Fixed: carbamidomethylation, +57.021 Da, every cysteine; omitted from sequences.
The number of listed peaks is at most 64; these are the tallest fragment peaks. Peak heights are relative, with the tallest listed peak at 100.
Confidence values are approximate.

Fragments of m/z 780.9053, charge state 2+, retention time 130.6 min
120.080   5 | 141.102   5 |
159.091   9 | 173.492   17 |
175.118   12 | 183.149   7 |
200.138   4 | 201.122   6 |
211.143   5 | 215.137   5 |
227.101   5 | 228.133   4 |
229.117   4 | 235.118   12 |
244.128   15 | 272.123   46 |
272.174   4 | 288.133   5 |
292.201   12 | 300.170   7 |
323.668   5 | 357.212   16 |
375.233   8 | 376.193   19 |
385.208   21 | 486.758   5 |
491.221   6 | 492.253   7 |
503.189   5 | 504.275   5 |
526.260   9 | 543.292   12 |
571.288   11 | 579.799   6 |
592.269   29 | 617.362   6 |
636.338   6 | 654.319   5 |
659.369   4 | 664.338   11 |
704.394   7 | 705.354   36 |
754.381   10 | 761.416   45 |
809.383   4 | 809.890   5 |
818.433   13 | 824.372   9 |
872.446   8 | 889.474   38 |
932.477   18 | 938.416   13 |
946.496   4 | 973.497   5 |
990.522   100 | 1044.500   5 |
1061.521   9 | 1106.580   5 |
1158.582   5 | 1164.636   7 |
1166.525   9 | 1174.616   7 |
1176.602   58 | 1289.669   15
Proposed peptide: N[+0.9840]GVLWTQGSLETVR (prob. 0.98)
Modified residues: deamidation on N1
Elemental formula: C68H109N19O23
Theoretical neutral mass: 1559.7944 Da
Precursor error: +1.1 ppm
Matched intensity: 57%
Bonds covered: 10 of 13
Protein: Sialoadhesin (Siglec1, Q62230)
Location: 743-756
Neutral mass: 1559.796 Da
Stretches of unproven order: N1-V3, T12-V13
Peaks accounted for: Imm-W at 159.091, y1+ at 175.118, SL internal at 201.122, a3+ at 244.128, b3+ at 272.123, LW-CO internal at 272.174, WT internal at 288.133, LW internal at 300.170, a4+ at 357.212, y3+ at 375.233, b4+ at 385.208, y9-H2O++ at 486.758, y4+ at 504.275, a5+ at 543.292, b5+ at 571.288, y10-H2O++ at 579.799, y5+ at 617.362, y11-H2O++ at 636.338, b6-H2O+ at 654.319, y6+ at 704.394, y7+ at 761.416, y8-NH3+ at 872.446, y8+ at 889.474, y9-NH3+ at 973.497, y9+ at 990.522, y10-H2O+ at 1158.582, y10+ at 1176.602

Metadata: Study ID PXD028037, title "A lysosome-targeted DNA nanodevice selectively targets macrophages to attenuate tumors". Species sampled: Mus musculus. The study asks why tumor-associated macrophages cross-present antigens poorly, linking this to hyperactive lysosomal cysteine protease activity, and tests a lysosome-targeted DNA nanodevice (E64-DNA) that inhibits these proteases in mouse tumor models. Proteomics compared whole-cell lysates of M1 and M2 bone marrow-derived macrophages and sorted M1-like and M2-like tumor-associated macrophages. Cleaved with trypsin. Spectra from Orbitrap Fusion Lumos, fragmentation method HCD.